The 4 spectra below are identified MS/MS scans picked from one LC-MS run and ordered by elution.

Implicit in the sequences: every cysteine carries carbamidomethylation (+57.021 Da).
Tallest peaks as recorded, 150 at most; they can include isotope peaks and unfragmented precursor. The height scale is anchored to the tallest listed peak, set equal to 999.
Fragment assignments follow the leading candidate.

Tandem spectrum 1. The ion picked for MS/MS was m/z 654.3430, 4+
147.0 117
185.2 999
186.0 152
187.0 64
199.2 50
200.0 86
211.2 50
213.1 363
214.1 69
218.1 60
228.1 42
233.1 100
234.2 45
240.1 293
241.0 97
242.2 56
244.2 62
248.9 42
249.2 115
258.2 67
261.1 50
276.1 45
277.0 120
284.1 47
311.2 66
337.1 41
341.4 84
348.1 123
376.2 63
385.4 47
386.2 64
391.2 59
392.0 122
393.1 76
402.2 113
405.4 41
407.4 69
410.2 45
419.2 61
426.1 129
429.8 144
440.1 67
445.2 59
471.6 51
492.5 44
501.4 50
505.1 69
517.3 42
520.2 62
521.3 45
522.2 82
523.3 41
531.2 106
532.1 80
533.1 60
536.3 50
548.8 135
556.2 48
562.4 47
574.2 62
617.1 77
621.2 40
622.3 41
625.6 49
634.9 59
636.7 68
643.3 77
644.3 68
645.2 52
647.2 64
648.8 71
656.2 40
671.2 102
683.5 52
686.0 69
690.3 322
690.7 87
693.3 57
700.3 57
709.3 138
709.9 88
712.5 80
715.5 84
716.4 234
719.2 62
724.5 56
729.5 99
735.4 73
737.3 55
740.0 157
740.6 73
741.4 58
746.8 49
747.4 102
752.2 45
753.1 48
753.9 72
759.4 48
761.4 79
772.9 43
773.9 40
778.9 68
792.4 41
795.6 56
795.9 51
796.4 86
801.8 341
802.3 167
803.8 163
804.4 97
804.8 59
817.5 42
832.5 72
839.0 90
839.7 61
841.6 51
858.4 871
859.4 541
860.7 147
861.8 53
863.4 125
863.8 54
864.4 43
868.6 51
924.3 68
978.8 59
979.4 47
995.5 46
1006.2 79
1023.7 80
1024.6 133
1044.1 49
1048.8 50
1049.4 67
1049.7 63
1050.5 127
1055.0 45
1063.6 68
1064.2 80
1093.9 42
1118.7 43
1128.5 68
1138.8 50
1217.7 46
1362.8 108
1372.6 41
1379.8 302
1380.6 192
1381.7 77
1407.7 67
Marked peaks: 147.0 y1, 348.1 y4, 419.2 y5, 761.4 y8, 858.4 y9, 429.8 y9²⁺, 995.5 y10, 548.8 y11²⁺, 1379.8 y14, 690.3 y14²⁺, 740.0 y15²⁺, 803.8 y16²⁺, 860.7 y17²⁺, 671.2 y20³⁺, 213.1 b2, 402.2 y5-NH3, 185.2 a2, 801.8 y23³⁺ or b15-H2O²⁺, 859.4 y9 13C, 1380.6 y14 13C
Best candidate: VLFEDAGYLKVPGETHPTQLAGGSK - 99%
Mods: none
Precursor neutral mass: 2613.343 Da

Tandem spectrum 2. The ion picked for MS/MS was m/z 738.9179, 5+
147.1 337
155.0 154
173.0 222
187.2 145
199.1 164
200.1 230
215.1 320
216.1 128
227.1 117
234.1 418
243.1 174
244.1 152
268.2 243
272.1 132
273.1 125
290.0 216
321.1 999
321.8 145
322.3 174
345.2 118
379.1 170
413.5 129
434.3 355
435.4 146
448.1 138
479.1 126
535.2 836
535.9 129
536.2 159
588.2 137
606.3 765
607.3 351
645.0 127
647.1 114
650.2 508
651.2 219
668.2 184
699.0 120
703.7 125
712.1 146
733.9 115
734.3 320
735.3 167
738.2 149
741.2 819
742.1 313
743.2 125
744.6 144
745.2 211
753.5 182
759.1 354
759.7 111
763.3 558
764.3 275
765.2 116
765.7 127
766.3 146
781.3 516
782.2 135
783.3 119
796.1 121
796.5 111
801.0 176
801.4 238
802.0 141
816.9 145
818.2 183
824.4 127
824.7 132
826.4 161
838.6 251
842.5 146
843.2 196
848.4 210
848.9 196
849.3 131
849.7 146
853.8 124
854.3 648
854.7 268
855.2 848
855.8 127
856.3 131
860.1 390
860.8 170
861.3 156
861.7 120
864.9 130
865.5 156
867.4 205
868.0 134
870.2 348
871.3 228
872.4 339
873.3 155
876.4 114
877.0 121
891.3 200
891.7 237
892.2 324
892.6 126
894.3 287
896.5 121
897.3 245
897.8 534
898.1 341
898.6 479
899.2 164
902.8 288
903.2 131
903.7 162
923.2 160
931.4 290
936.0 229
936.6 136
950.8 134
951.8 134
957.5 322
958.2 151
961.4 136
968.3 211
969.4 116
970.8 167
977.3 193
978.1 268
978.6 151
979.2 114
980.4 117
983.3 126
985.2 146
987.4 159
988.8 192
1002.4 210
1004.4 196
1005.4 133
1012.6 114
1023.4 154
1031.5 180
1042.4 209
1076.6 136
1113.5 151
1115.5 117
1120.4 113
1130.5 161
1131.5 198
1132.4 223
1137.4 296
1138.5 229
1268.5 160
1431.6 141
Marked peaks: 147.1 y1, 234.1 y2, 321.1 y3, 434.3 y4, 535.2 y5, 606.3 y6, 734.3 y7, 848.4 y8, 980.4 y17²⁺, 290.0 b2, 759.1 b6, 872.4 b7, 1120.4 y10-NH3, 741.2 b6-H2O, 854.3 b7-H2O, 957.5 b16-H2O²⁺, 435.4 y4 13C, 607.3 y6 13C, 735.3 y7 13C, 742.1 b6-H2O 13C, 873.3 b7 13C
Best candidate: ECCHGDLLECADDRAELAKYM[+15.9949]CENQATISSK - 99%
Mods: oxidation on M21
Source protein: Albumin (Alb, P07724)
Position in protein: 268-298
Precursor neutral mass: 3689.553 Da

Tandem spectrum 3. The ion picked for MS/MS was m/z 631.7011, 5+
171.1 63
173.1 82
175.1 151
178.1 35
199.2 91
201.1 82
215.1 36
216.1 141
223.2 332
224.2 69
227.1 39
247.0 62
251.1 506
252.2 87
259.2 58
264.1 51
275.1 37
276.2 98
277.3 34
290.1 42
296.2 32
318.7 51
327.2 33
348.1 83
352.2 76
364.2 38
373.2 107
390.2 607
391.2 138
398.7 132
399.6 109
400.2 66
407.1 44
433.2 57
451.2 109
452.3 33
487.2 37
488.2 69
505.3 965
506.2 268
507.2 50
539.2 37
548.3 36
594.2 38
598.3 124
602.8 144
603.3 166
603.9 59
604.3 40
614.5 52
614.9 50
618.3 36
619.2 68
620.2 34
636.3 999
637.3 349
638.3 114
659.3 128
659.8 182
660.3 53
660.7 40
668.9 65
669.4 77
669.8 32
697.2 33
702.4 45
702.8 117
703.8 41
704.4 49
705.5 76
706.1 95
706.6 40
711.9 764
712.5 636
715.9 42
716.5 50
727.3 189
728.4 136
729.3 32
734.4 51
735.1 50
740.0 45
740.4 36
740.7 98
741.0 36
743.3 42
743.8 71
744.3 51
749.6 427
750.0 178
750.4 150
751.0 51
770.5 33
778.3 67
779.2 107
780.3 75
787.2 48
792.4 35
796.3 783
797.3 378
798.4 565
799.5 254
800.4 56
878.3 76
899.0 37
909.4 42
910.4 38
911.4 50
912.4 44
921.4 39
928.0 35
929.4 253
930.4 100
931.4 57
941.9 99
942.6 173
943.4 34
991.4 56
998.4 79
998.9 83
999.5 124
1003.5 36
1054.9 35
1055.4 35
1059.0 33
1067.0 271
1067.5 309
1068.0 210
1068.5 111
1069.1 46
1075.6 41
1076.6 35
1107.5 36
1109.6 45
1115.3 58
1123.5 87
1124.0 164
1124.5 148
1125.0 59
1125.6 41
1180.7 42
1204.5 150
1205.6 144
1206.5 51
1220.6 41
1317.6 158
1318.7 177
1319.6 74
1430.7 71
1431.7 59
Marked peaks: 175.1 y1, 276.2 y2, 390.2 y3, 505.3 y4, 636.3 y5, 796.3 y6, 398.7 y6²⁺, 909.4 y7, 251.1 b2, 352.2 b3, 451.2 b4, 598.3 b5, 727.3 b6, 798.4 b7, 929.4 b8, 1067.0 b18²⁺, 711.9 b18³⁺, 1124.0 b19²⁺, 749.6 b19³⁺, 259.2 y2-NH3, 373.2 y3-NH3, 487.2 y4-H2O, 488.2 y4-NH3, 618.3 y5-H2O, 778.3 y6-H2O, 433.2 b4-H2O, 911.4 b8-H2O, 1109.6 b10-H2O, 712.5 b13-H2O²⁺, 223.2 a2, 779.2 y6-NH3 or y12²⁺, 391.2 y3 13C, 452.3 b4 13C, 506.2 y4 13C, 637.3 y5 13C, 797.3 y6 13C, 930.4 b8 13C
Best candidate: HLTVFEAMPTKADRDQYELLCMDNTR - 99%
Mods: only the fixed ones
Source protein: Inhibitor of carbonic anhydrase (Inhca, Q9DBD0)
Position in protein: 226-251
Precursor neutral mass: 3153.469 Da

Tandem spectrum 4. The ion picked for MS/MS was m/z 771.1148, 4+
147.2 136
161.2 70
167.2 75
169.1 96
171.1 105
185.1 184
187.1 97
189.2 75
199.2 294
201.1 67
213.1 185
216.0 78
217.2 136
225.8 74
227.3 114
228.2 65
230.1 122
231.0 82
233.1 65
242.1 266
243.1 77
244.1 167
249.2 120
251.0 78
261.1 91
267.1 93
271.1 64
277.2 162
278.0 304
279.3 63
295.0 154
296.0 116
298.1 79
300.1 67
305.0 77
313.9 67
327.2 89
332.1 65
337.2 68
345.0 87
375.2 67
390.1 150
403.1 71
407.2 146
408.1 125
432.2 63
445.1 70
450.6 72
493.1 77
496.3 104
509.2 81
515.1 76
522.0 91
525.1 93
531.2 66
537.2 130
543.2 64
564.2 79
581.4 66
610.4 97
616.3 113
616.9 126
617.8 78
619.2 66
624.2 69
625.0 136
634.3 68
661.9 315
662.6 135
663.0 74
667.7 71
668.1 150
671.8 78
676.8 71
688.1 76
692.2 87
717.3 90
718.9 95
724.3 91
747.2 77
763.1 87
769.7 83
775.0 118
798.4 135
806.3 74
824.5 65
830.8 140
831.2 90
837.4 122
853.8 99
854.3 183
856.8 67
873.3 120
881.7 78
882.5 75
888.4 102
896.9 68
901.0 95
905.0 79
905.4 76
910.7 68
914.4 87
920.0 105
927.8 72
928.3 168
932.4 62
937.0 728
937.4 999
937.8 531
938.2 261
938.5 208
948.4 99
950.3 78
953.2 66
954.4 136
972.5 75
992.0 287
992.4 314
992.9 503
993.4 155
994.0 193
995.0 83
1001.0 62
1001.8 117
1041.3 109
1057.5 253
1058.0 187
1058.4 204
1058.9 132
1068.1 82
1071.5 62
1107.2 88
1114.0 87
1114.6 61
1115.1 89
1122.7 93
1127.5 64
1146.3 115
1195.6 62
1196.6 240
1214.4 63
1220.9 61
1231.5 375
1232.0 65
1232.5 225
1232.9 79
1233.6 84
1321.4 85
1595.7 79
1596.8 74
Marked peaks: 147.2 y1, 278.0 y2, 277.2 y4²⁺, 1231.5 y9, 616.3 y9²⁺, 830.8 y13²⁺, 888.4 y14²⁺, 937.4 y15²⁺, 1001.0 y16²⁺, 1057.5 y17²⁺, 1114.0 y18²⁺, 1195.6 y19²⁺, 244.1 b3, 345.0 b4, 432.2 b5, 692.2 b7, 261.1 y2-NH3, 954.4 y7-NH3, 543.2 b6-H2O, 950.3 b9-H2O, 216.0 a3, 992.4 y16-NH3²⁺ or y16-H2O²⁺
Best candidate: GGETSEMYLIQPDTSIKPYRVYCDMK - 99%
Mods: only the fixed ones
Source protein: Fibrinogen beta chain (Fgb, Q8K0E8)
Position in protein: 238-263
Precursor neutral mass: 3080.430 Da

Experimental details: Biological source: Mus musculus. Digestion enzyme: trypsin. MS2 resolution: low (0.5 m/z tolerance).